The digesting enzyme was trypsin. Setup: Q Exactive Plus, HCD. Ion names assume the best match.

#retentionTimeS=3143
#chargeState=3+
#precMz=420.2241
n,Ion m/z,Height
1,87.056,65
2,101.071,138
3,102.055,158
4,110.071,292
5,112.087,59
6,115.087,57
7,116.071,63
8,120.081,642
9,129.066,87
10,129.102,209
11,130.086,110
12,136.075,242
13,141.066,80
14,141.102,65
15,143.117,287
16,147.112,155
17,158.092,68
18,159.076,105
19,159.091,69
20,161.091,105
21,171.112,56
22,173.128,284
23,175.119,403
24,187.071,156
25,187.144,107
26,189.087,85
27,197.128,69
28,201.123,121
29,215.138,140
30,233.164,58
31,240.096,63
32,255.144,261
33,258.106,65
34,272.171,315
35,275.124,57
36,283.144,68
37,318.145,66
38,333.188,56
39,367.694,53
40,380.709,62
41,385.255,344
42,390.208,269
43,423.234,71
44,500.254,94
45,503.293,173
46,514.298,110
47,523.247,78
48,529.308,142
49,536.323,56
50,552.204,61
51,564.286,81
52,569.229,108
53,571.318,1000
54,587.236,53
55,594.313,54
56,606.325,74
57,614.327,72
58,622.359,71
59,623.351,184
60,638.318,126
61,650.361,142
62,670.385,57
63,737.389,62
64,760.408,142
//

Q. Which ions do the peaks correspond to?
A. 175.12 y1 +R, 423.23 y3 +FT, 536.32 y4 +L, 623.35 y5 +S, 760.41 y6 +H, 380.71 y6 2+, 158.09 y1-NH3, 606.33 y5-NH3, 500.25 y8-NH3 2+, 564.29 y9-H2O 2+, 215.14 a2, 101.07 immonium Q, 102.06 immonium E, 110.07 immonium H, 112.09 immonium R-NH3, 120.08 immonium F

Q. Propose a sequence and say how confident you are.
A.
1. LEQQHSLFTR [99%]

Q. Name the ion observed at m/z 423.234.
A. mz=423.234; ion=y3; description=the last 3 residues (FTR), charge 1+